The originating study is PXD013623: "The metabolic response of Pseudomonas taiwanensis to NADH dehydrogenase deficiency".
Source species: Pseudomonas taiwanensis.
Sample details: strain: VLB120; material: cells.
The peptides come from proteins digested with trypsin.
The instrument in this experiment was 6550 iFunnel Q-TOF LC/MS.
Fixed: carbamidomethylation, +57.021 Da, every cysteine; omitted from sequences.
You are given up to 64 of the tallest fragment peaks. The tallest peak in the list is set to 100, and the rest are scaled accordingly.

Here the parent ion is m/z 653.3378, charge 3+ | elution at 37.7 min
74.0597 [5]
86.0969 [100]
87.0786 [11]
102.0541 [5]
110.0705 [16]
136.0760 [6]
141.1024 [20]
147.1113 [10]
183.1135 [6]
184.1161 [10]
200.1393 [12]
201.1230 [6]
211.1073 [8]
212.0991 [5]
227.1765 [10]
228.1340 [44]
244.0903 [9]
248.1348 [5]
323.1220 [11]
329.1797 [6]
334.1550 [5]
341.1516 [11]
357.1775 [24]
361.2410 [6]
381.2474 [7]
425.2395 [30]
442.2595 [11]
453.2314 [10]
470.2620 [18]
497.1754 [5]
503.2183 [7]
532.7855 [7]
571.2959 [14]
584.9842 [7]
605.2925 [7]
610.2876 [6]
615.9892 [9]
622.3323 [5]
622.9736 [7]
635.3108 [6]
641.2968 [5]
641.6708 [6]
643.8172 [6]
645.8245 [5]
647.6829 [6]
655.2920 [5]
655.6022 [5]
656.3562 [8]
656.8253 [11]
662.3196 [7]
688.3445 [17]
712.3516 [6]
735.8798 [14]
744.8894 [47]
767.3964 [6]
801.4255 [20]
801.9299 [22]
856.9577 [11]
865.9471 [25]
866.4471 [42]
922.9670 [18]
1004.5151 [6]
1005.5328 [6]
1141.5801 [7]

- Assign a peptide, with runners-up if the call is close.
  LNELLAYHTGQDLETIK
Chance of being right: 99%

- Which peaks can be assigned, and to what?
  147.1113 → y1
74.0597 → y1^2+
361.2410 → y3
1004.5151 → y9
1141.5801 → y10
571.2959 → y10^2+
688.3445 → y12^2+
744.8894 → y13^2+
801.4255 → y14^2+
865.9471 → y15^2+
922.9670 → y16^2+
228.1340 → b2
357.1775 → b3
470.2620 → b4
643.8172 → y11-H2O^2+
735.8798 → y13-H2O^2+
856.9577 → y15-H2O^2+
211.1073 → b2-NH3
453.2314 → b4-NH3
200.1393 → a2
329.1797 → a3
227.1765 → int LL
244.0903 → int NE
86.0969 → Imm-L/I
102.0541 → Imm-E
110.0705 → Imm-H
136.0760 → Imm-Y
801.9299 → y14^2+ isotope
866.4471 → y15^2+ isotope

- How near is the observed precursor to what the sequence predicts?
  m/z calculated: 653.3458. Resulting error: -12.3 ppm.

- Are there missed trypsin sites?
  No missed sites.